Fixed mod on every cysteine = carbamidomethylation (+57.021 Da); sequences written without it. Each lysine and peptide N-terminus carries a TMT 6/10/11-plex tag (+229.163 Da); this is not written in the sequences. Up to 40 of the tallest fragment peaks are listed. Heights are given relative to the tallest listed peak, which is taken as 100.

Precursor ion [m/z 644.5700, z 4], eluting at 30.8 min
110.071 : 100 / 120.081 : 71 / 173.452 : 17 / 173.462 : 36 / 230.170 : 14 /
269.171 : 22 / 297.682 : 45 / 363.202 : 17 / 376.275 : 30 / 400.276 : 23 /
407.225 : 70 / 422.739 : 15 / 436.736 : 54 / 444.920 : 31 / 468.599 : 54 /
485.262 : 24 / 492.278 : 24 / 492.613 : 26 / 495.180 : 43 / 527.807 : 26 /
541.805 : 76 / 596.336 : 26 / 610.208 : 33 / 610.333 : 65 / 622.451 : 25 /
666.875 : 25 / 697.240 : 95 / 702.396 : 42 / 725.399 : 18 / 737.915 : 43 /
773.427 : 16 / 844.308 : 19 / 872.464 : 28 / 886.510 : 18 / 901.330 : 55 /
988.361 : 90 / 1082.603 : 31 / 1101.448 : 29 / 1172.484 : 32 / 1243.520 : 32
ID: GIHGMFPLHLAALSGFSDCCR (high)
Elemental formula: C110[13C]4H176N31[15N]O30S3; Mass error: +0.5 ppm; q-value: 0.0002; From protein: Serine/threonine-protein phosphatase 6 regulatory ankyrin repeat subunit A (ANKRD28, O15084); Protein positions: 369-389; Taxon: Homo sapiens; Residues whose order the peaks leave open: G1-I2, C19-R21
Ion assignments: y3 (495.180), y4 (610.208), y5 (697.240), y6 (844.308), y7 (901.330), y8 (988.361), y9 (1101.448), y10 (1172.484), y11 (1243.520), b2 (400.276), b3++ (269.171), b4++ (297.682), b5 (725.399), b5++ (363.202), b6 (872.464), b6++ (436.736), b7++ (485.262), b8 (1082.603), b8++ (541.805), b9++ (610.333), b9+++ (407.225), b10++ (666.875), b10+++ (444.920), b11++ (702.396), b11+++ (468.599), b12++ (737.915), b12+++ (492.278), imm. H (110.071), imm. F (120.081), tag ion (230.170), b12+++ M+1 (492.613)

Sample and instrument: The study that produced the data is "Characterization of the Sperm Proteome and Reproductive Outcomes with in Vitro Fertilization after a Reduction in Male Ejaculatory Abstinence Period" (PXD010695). The specimen is from Homo sapiens. The sample: material: sperm from semen; clinical group: normal. Proteolytic enzyme: trypsin. These are HCD spectra acquired on Orbitrap Fusion.